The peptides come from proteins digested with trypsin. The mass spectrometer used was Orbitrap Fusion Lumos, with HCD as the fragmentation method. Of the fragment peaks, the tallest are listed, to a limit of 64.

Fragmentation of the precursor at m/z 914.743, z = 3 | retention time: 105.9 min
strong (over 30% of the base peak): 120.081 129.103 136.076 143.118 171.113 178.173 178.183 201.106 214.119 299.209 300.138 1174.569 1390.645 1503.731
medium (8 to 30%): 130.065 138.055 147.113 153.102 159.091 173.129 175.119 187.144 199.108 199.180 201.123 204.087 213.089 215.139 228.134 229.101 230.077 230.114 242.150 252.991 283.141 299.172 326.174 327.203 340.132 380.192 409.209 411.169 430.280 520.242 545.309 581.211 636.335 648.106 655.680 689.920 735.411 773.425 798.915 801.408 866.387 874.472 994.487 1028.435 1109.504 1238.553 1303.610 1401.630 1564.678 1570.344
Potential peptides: {"GLQPMAFNDGFYYEDKDDVQFDK": 0.99}
Share of listed intensity explained: 37%
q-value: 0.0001
Annotated peaks: 120.081 -> Imm-F | 129.103 -> y1-H2O | 136.076 -> Imm-Y | 143.118 -> a2 | 147.113 -> y1 | 153.102 -> b2-H2O | 171.113 -> b2 | 299.172 -> b3 | 300.138 -> int PMA | 409.209 -> y3 | 520.242 -> y4-NH3 | 636.335 -> y5 | 866.387 -> y7 | 994.487 -> y8 | 1109.504 -> y9 | 1238.553 -> y10 | 1401.630 -> y11 | 1564.678 -> y12